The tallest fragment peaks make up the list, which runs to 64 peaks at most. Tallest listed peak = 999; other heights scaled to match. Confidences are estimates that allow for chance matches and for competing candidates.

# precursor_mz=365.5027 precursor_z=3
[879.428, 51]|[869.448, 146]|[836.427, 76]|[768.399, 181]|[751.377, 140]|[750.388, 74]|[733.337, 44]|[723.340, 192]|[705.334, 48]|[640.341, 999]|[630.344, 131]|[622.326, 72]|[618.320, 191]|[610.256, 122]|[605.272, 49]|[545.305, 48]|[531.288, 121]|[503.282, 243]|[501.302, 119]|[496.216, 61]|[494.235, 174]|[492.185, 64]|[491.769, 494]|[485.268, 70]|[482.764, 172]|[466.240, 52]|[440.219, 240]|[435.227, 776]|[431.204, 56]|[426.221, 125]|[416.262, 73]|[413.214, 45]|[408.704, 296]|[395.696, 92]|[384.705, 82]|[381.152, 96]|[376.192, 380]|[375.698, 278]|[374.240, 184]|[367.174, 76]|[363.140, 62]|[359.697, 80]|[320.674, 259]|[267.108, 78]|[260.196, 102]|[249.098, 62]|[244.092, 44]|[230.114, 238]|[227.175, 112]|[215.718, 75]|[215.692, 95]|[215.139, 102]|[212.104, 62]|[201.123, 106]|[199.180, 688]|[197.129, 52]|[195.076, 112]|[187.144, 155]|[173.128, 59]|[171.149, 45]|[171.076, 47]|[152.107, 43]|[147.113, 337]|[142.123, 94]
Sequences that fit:
* ESC(cam)SSHFLK (0.90)
Mass error: +0.0 ppm
Bond coverage: 3 of 8
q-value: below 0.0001
Protein match: Coiled-coil-helix-coiled-coil-helix domain-containing protein 7 (CHCHD7, Q17Q91)
Residues: 35-43
Species: Bos taurus
Ion assignments: 147.11 = y1, 260.20 = y2, 359.70 = y6++, 431.20 = y7-NH3++
Likely interfering peptide: LLTQHENIK (3+, m/z 365.88): 227.18 = b2, 374.24 = y3, 503.28 = y4, 640.34 = y5, 768.40 = y6, 836.43 = b7, 869.45 = y7

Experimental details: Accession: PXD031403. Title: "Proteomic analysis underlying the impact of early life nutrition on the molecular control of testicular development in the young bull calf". Origin (species): Bos taurus. Sample details: material: testes parenchyma. The peptides come from proteins digested with trypsin. Spectra were recorded on Q Exactive using HCD fragmentation.